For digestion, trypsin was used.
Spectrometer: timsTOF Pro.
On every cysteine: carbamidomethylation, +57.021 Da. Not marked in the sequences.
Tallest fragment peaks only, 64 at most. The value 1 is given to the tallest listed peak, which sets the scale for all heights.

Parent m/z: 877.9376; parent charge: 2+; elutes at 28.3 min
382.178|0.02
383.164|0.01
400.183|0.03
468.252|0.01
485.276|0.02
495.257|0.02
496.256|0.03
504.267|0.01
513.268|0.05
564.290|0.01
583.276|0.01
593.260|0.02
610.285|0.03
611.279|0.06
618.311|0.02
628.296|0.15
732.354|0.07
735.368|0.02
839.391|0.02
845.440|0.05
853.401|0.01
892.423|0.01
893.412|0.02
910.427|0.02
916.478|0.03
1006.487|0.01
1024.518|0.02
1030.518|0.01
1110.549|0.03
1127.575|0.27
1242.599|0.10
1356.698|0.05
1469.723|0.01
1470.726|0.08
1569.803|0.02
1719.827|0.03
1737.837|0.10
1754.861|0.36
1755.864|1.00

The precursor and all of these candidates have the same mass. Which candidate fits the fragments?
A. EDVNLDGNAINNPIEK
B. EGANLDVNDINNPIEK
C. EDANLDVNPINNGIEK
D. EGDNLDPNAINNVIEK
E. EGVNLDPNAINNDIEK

Answer: E
Matched b and y ions by option: 0 for A, 0 for B, 0 for C, 0 for D and 16 for E.

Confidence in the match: high, 99%
What each peak is: b4 400.183, a5 485.276, b5-H2O 495.257, y4 504.267, b5 513.268, y10++ 564.290, b6-H2O 610.285, y5 618.311, b6 628.296, y6 732.354, y13++ 735.368, b8 839.391, y7 845.440, b9-H2O 892.423, b9 910.427, y8 916.478, b10-NH3 1006.487, y9 1030.518, y10-NH3 1110.549, y10 1127.575, y11 1242.599, y13 1469.723, precursor 1754.861